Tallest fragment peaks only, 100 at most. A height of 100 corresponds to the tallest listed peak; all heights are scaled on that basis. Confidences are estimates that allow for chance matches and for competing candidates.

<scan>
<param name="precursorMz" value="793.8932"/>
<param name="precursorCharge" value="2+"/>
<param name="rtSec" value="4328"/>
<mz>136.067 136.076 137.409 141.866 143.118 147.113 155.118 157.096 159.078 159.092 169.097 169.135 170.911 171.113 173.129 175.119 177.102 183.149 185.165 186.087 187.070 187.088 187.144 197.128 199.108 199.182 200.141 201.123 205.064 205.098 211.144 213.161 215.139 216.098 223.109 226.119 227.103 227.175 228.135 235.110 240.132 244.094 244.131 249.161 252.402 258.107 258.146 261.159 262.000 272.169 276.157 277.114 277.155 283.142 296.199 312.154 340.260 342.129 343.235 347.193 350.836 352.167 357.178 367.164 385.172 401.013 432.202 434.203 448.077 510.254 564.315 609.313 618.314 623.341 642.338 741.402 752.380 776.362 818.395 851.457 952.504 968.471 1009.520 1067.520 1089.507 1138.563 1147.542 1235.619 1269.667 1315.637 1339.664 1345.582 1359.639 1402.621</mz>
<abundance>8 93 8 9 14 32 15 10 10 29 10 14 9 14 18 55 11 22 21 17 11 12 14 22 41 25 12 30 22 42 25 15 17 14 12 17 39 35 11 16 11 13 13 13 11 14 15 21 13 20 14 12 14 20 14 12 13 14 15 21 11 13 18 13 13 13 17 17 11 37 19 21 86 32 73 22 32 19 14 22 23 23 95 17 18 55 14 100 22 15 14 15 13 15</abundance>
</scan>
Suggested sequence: FGFPEGTVELYAEK
Est. probability: 99%
Competing matches: -
Molecular formula: C75H107N15O23
Monoisotopic mass: 1585.7664 Da
Mass error: +3.4 ppm
Intensity explained: 37%
Backbone bonds with an ion: 12 of 13
Order taken from the database: F1-G2
Identified fragments:
  136.076 Y immonium
  147.113 y1
  177.102 a2
  187.088 b2-H2O
  205.098 b2
  258.146 y2-H2O
  276.157 y2
  347.193 y3
  352.167 b3
  385.172 int(PEGT)
  510.254 y4
  609.313 y11-H2O(2+)
  618.314 y11(2+)
  623.341 y5
  752.380 y6
  851.457 y7
  952.504 y8
  1009.520 y9
  1138.563 y10
  1235.619 y11

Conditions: Enzyme: trypsin. The mass spectrometer was Orbitrap Fusion Lumos.